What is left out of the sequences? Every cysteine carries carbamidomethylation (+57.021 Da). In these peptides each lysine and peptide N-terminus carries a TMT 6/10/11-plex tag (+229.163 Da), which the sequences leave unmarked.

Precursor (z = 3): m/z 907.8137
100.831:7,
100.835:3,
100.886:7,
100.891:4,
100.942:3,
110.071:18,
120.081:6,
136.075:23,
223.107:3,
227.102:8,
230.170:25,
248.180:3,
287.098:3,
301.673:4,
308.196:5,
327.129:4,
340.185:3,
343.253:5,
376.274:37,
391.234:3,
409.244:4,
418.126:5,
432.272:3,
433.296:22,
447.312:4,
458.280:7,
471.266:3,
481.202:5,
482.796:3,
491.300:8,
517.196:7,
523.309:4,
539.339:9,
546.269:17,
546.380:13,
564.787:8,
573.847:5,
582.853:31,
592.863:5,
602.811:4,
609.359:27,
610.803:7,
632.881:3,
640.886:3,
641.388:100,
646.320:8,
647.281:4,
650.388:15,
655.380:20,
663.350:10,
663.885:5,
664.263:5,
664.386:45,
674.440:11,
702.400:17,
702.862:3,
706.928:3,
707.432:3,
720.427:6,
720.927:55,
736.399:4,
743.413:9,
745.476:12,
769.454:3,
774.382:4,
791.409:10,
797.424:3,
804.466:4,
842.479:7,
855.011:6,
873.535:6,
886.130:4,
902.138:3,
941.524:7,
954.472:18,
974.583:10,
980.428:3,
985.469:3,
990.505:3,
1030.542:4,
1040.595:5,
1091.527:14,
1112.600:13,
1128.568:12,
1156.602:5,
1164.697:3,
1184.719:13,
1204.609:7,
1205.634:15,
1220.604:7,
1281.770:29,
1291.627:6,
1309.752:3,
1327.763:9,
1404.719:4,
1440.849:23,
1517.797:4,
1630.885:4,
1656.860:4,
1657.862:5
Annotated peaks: 110.071 is Imm-H, 136.075 is Imm-Y, 230.170 is intact tag, 287.098 is int(GND), 343.253 is b1, 376.274 is y1, 458.280 is b2, 491.300 is y2, 546.269 is y7++, 602.811 is y8++, 646.320 is y4-NH3, 663.350 is y4, 743.413 is b5, 774.382 is y5-NH3, 791.409 is y5, 797.424 is y11++, 842.479 is b6, 902.138 is precursor-NH3+++, 954.472 is y6, 1091.527 is y7, 1128.568 is b9, 1204.609 is y8, 1291.627 is b10, 1404.719 is b11, 1517.797 is b12, 1630.885 is b13
Potential peptides:
- LDLGDVGNDYLLLHYQGDDK	99%
Modified residues: only the fixed ones
Precursor mass error: +4.8 ppm
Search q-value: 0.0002
Source protein: Transcription-repair-coupling factor (mfd, A0ABX6NC67)
Location: 530-549
Observed mass: 2720.419 Da
Residues whose order the peaks leave open: L3-D5, G7-D9, G17-D18

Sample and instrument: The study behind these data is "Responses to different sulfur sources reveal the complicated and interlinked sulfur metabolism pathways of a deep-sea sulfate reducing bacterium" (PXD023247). The sample was taken from Oceanidesulfovibrio marinus. Sample details: run type: fraction series; strain: CS1; material: cells. Digestion: trypsin. Tandem mass spectra were obtained on Q Exactive Plus by means of HCD fragmentation.